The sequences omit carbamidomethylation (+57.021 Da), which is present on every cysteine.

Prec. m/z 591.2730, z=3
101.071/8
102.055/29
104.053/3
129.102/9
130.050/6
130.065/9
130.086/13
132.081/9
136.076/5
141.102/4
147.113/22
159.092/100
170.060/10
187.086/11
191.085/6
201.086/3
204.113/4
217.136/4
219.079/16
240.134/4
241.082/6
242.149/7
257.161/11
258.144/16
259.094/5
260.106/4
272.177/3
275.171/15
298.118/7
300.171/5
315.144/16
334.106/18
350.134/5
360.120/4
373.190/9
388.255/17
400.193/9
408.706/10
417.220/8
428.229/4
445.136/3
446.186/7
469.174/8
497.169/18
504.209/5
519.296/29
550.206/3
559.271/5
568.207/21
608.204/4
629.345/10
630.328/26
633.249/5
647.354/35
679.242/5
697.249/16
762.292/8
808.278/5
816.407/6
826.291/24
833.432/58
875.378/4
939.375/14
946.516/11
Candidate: M(+15.99)ADYAEELWQMLQK
Assignment confidence: 0.99
Elemental formula: C78H118N18O25S2 | Precursor mass error: +0.8 ppm | Bond coverage: 12 of 13 | Source protein: Ferredoxin--NADP reductase, chloroplastic (AXG93_3612s1120, A0A176WBD1) | Residues: 310-323 | Observed mass: 1770.797 Da
Explained peaks: 101.071: imm. Q | 102.055: imm. E | 104.053: imm. M | 129.102: y1-H2O | 130.086: y1-NH3 | 136.076: imm. Y | 147.113: y1 | 159.092: imm. W | 191.085: a2 | 201.086: int. AE | 219.079: b2 | 241.082: int. EE-H2O | 242.149: int. LQ | 257.161: y2-H2O | 258.144: y2-NH3 | 259.094: int. EE | 260.106: int. QM | 272.177: int. LW-CO | 275.171: y2 | 300.171: int. LW | 315.144: int. WQ | 334.106: b3 | 350.134: int. ADY | 373.190: int. QML | 388.255: y3 | 408.706: y6-NH3^2 | 417.220: y6^2 | 428.229: int. LWQ | 446.186: int. WQM | 469.174: a4 | 497.169: b4 | 504.209: b5-CH4SO | 519.296: y4 | 559.271: int. LWQM | 568.207: b5 | 630.328: y5-NH3 | 633.249: b6-CH4SO | 647.354: y5 | 679.242: b6-H2O | 697.249: b6 | 762.292: b7-CH4SO | 808.278: b7-H2O | 816.407: y6-NH3 | 826.291: b7 | 833.432: y6 | 875.378: b8-CH4SO | 939.375: b8 | 946.516: y7

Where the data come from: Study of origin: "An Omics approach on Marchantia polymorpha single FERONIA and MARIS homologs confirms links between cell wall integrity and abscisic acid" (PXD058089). Sample: Marchantia polymorpha. The sample: run type: fraction series; material: thallus with rhizoids; pooled conditions: Tak-1, Tak-2, Mpfer-1, Mpmri-1; extract: strong cation exchange fractionation; fraction: SCX fraction 8. The protein sample was treated with trypsin for digestion. Recorded with HCD fragmentation (instrument: Q Exactive Plus).